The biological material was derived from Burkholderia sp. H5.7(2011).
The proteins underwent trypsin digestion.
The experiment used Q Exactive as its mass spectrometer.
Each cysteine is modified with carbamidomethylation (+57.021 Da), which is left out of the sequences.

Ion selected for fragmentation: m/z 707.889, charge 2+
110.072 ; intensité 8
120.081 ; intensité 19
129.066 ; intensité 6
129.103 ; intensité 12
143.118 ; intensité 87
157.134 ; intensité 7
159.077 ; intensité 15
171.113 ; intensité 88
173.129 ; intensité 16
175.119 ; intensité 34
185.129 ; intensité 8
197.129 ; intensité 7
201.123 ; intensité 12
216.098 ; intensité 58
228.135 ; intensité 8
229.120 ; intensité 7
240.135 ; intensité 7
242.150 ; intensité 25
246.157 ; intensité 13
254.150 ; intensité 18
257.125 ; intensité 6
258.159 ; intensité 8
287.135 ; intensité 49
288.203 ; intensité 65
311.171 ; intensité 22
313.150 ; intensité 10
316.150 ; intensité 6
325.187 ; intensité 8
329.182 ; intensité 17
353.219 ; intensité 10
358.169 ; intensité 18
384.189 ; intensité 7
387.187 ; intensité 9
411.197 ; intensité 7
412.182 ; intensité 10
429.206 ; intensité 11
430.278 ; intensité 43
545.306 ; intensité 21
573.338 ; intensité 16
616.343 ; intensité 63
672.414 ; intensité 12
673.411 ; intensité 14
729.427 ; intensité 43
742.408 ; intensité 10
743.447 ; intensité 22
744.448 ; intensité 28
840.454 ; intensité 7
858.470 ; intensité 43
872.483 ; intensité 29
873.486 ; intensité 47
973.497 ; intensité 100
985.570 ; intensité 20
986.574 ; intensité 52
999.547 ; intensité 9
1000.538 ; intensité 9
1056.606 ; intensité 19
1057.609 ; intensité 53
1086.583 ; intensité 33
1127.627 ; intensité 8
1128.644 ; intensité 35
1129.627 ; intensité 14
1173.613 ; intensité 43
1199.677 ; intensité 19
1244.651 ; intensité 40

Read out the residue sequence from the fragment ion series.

The neutral mass is 1413.763 Da for the 2+ precursor at m/z 707.889.

Reading the y ions from the C-terminus, with water plus a proton (19.018) as the start:
y1 175.119: +156.101 = R
y2 246.157: +71.038 = A
y4 430.278: +184.121 = perhaps A + L/I (order unknown)
y5 545.306: +115.028 = D
y6 616.343: +71.037 = A
y7 729.427: +113.084 = L/I
y8 858.470: +129.043 = E
y9 973.497: +115.027 = D
y10 1086.583: +113.086 = L/I
y11 1173.613: +87.030 = S
y12 1244.651: +71.038 = A
Mass difference, last y ion to MH+: 170.12 = perhaps A + V, or G + L/I (order unknown)

b ladder from the N-terminus, baseline proton = 1.007:
b2 171.113: +170.106 = perhaps A + V, or G + L/I (order unknown)
b3 242.150: +71.037 = A
b4 329.182: +87.032 = S

Sequence with mass gaps: [gap 170.106]ASLDELAD[gap 184.121]AR. Mass does not tell L from I, so L stands for either.

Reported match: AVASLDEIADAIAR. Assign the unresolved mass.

AV accounts for the 170.106 gap (calc. 170.106).
AI accounts for the 184.121 gap (calc. 184.121).
Its calculated mass is 1413.746 Da, and the precursor gives 1413.763.

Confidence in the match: 90%
Assignments: 143.118 a2; 157.134 IA-CO internal; 159.077 AS internal; 171.113 b2; 173.129 SL-CO internal; 175.119 y1; 185.129 IA internal; 201.123 SL internal; 229.120 LD internal; 242.150 b3; 246.157 y2; 311.171 b4-H2O; 316.150 SLD internal; 329.182 b4; 387.187 ASLD internal; 430.278 y4; 545.306 y5; 616.343 y6; 729.427 y7; 840.454 y8-H2O; 858.470 y8; 973.497 y9; 1086.583 y10; 1173.613 y11; 1244.651 y12